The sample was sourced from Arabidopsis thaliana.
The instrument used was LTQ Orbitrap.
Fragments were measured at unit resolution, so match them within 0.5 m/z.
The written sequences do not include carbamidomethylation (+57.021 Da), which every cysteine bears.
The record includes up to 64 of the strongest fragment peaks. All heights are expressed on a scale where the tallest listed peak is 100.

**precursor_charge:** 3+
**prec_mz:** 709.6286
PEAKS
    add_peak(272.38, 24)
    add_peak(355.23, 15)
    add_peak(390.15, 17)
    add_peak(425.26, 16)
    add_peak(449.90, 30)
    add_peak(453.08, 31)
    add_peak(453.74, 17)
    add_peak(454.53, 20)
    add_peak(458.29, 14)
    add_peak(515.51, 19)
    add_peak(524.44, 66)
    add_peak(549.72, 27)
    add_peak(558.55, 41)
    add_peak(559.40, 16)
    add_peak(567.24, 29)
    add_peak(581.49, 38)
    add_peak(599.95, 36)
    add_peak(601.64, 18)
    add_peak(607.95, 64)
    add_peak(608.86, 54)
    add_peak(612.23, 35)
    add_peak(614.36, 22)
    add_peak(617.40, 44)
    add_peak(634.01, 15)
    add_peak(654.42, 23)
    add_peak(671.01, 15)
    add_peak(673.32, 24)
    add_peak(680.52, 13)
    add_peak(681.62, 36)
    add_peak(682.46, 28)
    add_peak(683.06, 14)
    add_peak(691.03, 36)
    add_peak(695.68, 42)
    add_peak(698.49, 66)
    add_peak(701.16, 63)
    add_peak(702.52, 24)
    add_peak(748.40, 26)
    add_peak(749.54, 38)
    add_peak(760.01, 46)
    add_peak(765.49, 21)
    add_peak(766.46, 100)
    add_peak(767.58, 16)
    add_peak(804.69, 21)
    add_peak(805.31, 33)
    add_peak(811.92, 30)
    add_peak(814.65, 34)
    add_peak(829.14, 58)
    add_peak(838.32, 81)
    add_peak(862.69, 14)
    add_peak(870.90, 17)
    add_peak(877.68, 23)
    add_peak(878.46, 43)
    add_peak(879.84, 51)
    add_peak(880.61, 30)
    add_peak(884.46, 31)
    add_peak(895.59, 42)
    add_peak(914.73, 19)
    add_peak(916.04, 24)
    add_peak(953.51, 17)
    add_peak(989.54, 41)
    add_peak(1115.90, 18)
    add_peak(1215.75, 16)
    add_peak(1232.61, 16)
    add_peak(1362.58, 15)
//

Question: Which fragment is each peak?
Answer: 272.38 is y2; 453.08 is y3; 581.49 is y4; 766.46 is y6; 895.59 is y7; 634.01 is y11²⁺; 884.46 is y17²⁺; 989.54 is b11; 567.24 is b13²⁺; 1232.61 is b14; 681.62 is b15²⁺; 838.32 is b18²⁺; 671.01 is y13-H3PO4²⁺; 614.36 is b7-H2O; 558.55 is b13-H2O²⁺; 607.95 is b14-H2O²⁺; 701.16 is b16-H2O²⁺; 829.14 is b18-H2O²⁺; 879.84 is b19-H3PO4²⁺; 355.23 is y3-H3PO4 or y5²⁺; 748.40 is y14²⁺ or y6-H2O; 767.58 is y6 isotope

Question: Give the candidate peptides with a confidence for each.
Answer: SQGSQGSGDGQGSVEGQQT(+79.97)PR, 99%